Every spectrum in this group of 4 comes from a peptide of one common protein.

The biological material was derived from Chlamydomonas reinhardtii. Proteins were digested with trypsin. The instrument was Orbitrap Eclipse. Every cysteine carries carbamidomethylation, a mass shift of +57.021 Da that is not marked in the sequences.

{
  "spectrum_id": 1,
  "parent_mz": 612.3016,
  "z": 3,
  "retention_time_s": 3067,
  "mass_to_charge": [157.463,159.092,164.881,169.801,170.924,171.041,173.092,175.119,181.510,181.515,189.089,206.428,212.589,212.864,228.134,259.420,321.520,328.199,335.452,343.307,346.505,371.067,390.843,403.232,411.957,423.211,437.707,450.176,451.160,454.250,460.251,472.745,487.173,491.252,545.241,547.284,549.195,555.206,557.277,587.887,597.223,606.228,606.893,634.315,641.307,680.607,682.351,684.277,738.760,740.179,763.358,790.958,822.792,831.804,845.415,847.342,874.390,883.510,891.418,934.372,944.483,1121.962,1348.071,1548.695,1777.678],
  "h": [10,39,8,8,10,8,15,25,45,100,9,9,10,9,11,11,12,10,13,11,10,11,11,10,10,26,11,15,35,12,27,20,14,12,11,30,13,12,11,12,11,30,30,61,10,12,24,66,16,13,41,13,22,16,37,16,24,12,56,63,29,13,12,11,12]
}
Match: APANVTQYVQESSGLDR - 0.99
Fragment annotation: 175.119 (y(1)); 403.232 (y(3)); 460.251 (y(4)); 547.284 (y(5)); 634.315 (y(6)); 641.307 (y(11)(2+)); 682.351 (b(7)); 763.358 (y(7)); 845.415 (b(8)); 874.390 (y(8)-NH3); 891.418 (y(8)); 944.483 (b(9))

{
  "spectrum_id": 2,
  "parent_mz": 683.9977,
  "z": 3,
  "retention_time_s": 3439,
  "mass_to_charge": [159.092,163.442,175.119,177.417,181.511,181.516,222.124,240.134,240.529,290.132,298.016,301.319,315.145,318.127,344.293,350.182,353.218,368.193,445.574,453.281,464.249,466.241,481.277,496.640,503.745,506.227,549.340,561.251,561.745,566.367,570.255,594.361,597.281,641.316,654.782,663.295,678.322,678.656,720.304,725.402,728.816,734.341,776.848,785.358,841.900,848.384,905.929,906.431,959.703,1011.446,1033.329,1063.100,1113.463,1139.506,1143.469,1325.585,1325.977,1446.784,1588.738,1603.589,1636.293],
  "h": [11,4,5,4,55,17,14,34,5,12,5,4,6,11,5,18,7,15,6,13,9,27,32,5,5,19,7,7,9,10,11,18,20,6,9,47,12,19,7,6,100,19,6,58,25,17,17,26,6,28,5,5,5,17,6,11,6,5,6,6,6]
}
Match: [-17.0265]-QKQLIMWQYNHMGAYR - 0.99
Fragment annotation: 159.092 (imm W); 175.119 (y(1)); 222.124 (b(2)-H2O); 240.134 (b(2)); 290.132 (int(MW-CO)); 315.145 (int(WQ)); 318.127 (int(MW)); 350.182 (b(3)-H2O); 368.193 (b(3)); 453.281 (a(4)); 464.249 (b(4)-NH3); 466.241 (y(4)); 481.277 (b(4)); 506.227 (y(8)(2+)); 561.745 (y(9)-NH3(2+)); 566.367 (a(5)); 570.255 (y(9)(2+)); 594.361 (b(5)); 597.281 (y(5)); 654.782 (y(10)-NH3(2+)); 663.295 (y(10)(2+)); 678.322 (prec-NH3(3+)); 678.656 (prec-NH3(3+) 13C); 720.304 (y(11)-NH3(2+)); 725.402 (b(6)); 728.816 (y(11)(2+)); 734.341 (y(6)); 776.848 (y(12)-NH3(2+)); 785.358 (y(12)(2+)); 841.900 (y(13)(2+)); 848.384 (y(7)); 905.929 (y(14)(2+)); 906.431 (y(14)(2+) 13C); 1011.446 (y(8)); 1139.506 (y(9)); 1325.585 (y(10))

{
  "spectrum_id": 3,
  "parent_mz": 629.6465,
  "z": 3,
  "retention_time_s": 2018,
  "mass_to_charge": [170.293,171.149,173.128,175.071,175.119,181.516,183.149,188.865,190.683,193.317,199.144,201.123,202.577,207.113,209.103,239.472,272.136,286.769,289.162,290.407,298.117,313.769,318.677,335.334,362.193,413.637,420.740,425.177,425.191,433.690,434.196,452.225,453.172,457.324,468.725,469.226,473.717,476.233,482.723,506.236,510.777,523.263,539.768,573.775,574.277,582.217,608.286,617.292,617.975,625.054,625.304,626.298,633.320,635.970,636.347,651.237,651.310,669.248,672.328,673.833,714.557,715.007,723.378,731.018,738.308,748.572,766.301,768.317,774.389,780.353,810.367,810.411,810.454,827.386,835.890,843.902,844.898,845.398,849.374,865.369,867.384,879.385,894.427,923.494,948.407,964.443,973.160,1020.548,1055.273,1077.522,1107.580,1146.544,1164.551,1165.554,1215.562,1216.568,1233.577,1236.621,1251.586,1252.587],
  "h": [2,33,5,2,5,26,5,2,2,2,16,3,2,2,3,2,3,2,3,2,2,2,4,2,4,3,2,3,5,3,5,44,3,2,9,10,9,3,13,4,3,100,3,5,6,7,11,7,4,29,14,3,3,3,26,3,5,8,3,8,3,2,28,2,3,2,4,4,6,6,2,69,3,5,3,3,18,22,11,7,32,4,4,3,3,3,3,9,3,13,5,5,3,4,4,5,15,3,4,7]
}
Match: VVDEAHESPISSIAYNR - 0.99
Fragment annotation: 171.149 (a(2)); 173.128 (int(IS-CO)); 175.071 (int(SS)); 175.119 (y(1)); 199.144 (b(2)); 201.123 (int(IS)); 209.103 (int(AH)); 272.136 (y(2)-NH3); 289.162 (y(2)); 318.677 (y(5)(2+)); 362.193 (y(6)(2+)); 425.177 (int(AHES)); 425.191 (b(8)-H2O(2+)); 434.196 (b(8)(2+)); 452.225 (y(3)); 453.172 (int(DEAH)); 473.717 (b(9)-H2O(2+)); 482.723 (b(9)(2+)); 506.236 (y(4)-NH3); 510.777 (y(9)(2+)); 523.263 (y(4)); 573.775 (b(11)-H2O(2+)); 574.277 (b(11)-H2O(2+) 13C); 617.292 (b(12)-H2O(2+)); 626.298 (b(12)(2+)); 636.347 (y(5)); 651.310 (b(6)); 673.833 (b(13)-H2O(2+)); 723.378 (y(6)); 780.353 (b(7)); 810.411 (y(7)); 835.890 (y(15)-H2O(2+)); 844.898 (y(15)(2+)); 845.398 (y(15)(2+) 13C); 849.374 (b(8)-H2O); 867.384 (b(8)); 894.427 (y(16)(2+)); 923.494 (y(8)); 964.443 (b(9)); 1020.548 (y(9)); 1077.522 (b(10)); 1107.580 (y(10)); 1146.544 (b(11)-H2O); 1164.551 (b(11)); 1165.554 (b(11) 13C); 1233.577 (b(12)-H2O); 1236.621 (y(11)); 1251.586 (b(12))

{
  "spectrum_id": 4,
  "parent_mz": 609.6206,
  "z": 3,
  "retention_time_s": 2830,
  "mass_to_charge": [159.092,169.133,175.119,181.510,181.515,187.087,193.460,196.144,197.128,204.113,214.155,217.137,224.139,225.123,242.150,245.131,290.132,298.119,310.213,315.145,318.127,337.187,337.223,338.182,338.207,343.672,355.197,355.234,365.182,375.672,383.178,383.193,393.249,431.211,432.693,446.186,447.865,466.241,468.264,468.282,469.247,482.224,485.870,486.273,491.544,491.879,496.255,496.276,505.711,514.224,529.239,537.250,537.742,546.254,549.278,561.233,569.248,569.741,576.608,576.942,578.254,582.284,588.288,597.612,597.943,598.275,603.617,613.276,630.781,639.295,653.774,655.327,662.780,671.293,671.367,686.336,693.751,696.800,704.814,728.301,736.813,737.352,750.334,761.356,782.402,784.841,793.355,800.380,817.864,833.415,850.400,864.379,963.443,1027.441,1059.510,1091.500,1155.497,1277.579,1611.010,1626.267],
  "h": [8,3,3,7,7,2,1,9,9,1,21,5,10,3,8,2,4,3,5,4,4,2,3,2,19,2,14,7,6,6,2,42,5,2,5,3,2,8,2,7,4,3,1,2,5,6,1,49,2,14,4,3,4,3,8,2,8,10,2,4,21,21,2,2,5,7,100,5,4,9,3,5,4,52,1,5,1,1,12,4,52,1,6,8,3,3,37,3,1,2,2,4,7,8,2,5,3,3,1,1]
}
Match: QLIMWQYNHM[+15.9949]GAYR - 0.99
Fragment annotation: 159.092 (imm W); 175.119 (y(1)); 214.155 (a(2)); 217.137 (int(IM-CO)); 224.139 (b(2)-H2O); 225.123 (b(2)-NH3); 242.150 (b(2)); 245.131 (int(IM)); 290.132 (int(MW-CO)); 315.145 (int(WQ)); 318.127 (int(MW)); 337.223 (b(3)-H2O); 338.182 (y(2)); 338.207 (b(3)-NH3); 343.672 (y(6)-CH4SO(2+)); 355.234 (b(3)); 375.672 (y(6)(2+)); 431.211 (int(IMW)); 432.693 (y(7)(2+)); 446.186 (int(MWQ)); 466.241 (y(4)); 468.264 (b(4)-H2O); 469.247 (b(4)-NH3); 482.224 (y(8)-CH4SO(2+)); 486.273 (b(4)); 491.544 (y(11)(3+)); 491.879 (y(11)(3+) 13C); 505.711 (y(8)-NH3(2+)); 514.224 (y(8)(2+)); 529.239 (y(12)(3+)); 546.254 (y(9)-CH4SO(2+)); 549.278 (y(5)-CH4SO); 569.741 (y(9)-NH3(2+)); 578.254 (y(9)(2+)); 588.288 (prec-CH4SO(3+)); 603.617 (prec-H2O(3+)); 613.276 (y(5)); 639.295 (y(10)-CH4SO(2+)); 655.327 (b(5)-NH3); 662.780 (y(10)-NH3(2+)); 671.293 (y(10)(2+)); 686.336 (y(6)-CH4SO); 704.814 (y(11)-CH4SO(2+)); 728.301 (y(11)-NH3(2+)); 736.813 (y(11)(2+)); 750.334 (y(6)); 761.356 (y(12)-CH4SO(2+)); 782.402 (b(6)-H2O); 784.841 (y(12)-NH3(2+)); 793.355 (y(12)(2+)); 800.380 (y(7)-CH4SO); 817.864 (b(13)-H2O(2+)); 864.379 (y(7)); 963.443 (y(8)-CH4SO); 1027.441 (y(8)); 1059.510 (b(8)-H2O); 1091.500 (y(9)-CH4SO); 1155.497 (y(9)); 1277.579 (y(10)-CH4SO)

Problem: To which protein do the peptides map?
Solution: Uncharacterized protein (CHLRE_01g032150v5, A0A2K3E6T1).

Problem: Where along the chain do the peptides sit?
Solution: VVDEAHESPISSIAYNR (8-24), APANVTQYVQESSGLDR (291-307), QKQLIMWQYNHMGAYR (328-343), QLIMWQYNHMGAYR (330-343).

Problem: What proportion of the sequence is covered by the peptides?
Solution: The peptides include 50 of the 900 residues of the protein (6%).